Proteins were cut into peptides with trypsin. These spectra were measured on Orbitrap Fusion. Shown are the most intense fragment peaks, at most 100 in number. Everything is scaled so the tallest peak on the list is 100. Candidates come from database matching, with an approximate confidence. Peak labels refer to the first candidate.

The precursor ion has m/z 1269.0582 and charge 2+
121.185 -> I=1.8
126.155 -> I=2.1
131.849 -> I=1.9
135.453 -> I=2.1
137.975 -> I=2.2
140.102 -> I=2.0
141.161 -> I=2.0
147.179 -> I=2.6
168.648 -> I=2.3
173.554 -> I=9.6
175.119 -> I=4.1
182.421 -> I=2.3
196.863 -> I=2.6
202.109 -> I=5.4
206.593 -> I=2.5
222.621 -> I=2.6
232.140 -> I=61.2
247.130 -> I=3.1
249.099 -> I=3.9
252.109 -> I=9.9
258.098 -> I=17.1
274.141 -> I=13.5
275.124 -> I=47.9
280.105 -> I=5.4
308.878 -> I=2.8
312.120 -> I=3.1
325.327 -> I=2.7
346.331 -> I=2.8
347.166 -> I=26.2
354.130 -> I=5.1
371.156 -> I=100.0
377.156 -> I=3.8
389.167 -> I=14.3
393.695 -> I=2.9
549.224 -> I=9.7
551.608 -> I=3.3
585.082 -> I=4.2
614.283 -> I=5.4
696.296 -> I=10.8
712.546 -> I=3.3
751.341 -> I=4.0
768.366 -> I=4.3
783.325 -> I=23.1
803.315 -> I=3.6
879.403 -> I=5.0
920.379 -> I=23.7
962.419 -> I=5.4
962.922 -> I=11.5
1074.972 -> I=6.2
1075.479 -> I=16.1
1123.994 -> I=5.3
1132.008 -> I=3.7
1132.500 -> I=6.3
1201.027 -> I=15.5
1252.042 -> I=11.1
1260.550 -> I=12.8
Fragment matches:
175.119  y1
232.140  y2
247.130  a2
252.109  int(HN)
275.124  b2
347.166  y3
371.156  b3-H2O
389.167  b3
549.224  y5
614.283  b5
696.296  y6
751.341  b6
783.325  y7
879.403  b7
920.379  y8
962.419  y16(2+)
962.922  y16(2+) M+1
1074.972  y18(2+)
1132.008  y19(2+)
1132.500  y19(2+) M+1
1260.550  precursor-NH3(2+)
Proposed peptides:
1) HHNPQHQQYANYVHSFSDDGR: 0.99
Elemental formula: C109H149N37O35 | Matched intensity: 69% | Neutral mass: 2536.102 Da | Residues the ladder does not order: P4-Q5, Q8-V13, S17-D18